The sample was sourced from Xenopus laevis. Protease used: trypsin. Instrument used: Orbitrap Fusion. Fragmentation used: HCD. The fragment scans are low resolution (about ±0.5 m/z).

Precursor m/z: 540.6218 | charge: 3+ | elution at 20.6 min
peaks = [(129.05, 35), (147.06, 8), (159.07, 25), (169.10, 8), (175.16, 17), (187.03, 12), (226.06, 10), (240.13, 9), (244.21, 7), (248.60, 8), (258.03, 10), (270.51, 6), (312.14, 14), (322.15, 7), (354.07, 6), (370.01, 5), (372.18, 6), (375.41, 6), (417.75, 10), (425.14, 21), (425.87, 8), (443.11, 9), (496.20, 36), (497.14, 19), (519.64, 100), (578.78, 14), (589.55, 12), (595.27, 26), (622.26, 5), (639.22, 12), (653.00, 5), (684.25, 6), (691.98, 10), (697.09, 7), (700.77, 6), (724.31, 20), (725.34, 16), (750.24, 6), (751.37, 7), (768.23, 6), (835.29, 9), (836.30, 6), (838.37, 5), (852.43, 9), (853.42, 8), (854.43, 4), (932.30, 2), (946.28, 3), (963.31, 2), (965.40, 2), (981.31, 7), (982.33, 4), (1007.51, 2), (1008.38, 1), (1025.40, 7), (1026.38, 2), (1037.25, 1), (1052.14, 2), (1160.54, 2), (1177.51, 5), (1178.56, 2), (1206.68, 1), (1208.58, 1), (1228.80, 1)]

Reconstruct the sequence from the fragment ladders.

With a charge of 3+, the precursor at m/z 540.6218 amounts to 1618.844 Da as a neutral molecule.

y series, C-terminal residue first, counted from water plus a proton (19.018):
y1 175.16: +156.14 = R
y2 312.14: +136.98 = H
y3 425.14: +113.00 = L/I
y4 496.20: +71.06 = A
y5 595.27: +99.07 = V
y6 724.31: +129.04 = E
y7 852.43: +128.12 = K/Q
y8 981.31: +128.88 = E
From the final y ion to the whole peptide (MH+): 638.54 = a stretch that the mass alone does not identify

Beginning at a proton (1.007), read the b ions from the N-terminus:
b(n) 187.03: +186.02 = a gap consistent with W, or A + D, or E + G, or S + V
b(n) 372.18: +185.15 = a gap consistent with A + N, or G + K/Q
b(n) 443.11: +70.93 = A
b(n) 639.22: +196.11 = a gap consistent with P + V
b(n) 768.23: +129.01 = E
b(n) 1025.40: +257.17 = a gap consistent with A + W, or E + K/Q, or R + T

Reading, N- to C-terminus: <186.02><185.15>A<196.11>E(K/Q)EVALHR (unresolved stretches are given as masses). L is written for L/I.

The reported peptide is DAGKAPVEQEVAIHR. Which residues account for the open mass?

DA weighs 186.064, for the gap of 186.02.
GK weighs 185.116, for the gap of 185.15.
PV weighs 196.121, for the gap of 196.11.
The whole peptide comes to 1618.843 Da, against 1618.844 measured.

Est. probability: 99%
Ions assigned: {"496.20": "y(4)", "595.27": "y(5)", "159.07": "a(2)", "425.14": "y(3)", "724.31": "y(6)", "175.16": "y(1)", "312.14": "y(2)", "187.03": "b(2)", "589.55": "y(10)(2+) or b(12)-H2O(2+)", "639.22": "b(7)", "417.75": "y(7)-H2O(2+)", "226.06": "b(3)-H2O", "852.43": "y(7)", "443.11": "b(5)", "248.60": "y(4)(2+)", "1025.40": "b(10)", "981.31": "y(8)", "751.37": "b(8)-NH3", "372.18": "b(4)", "354.07": "b(4)-H2O", "768.23": "b(8)", "270.51": "b(6)(2+)", "750.24": "b(8)-H2O", "622.26": "b(7)-NH3", "982.33": "y(8)+i", "1026.38": "b(10)+i"}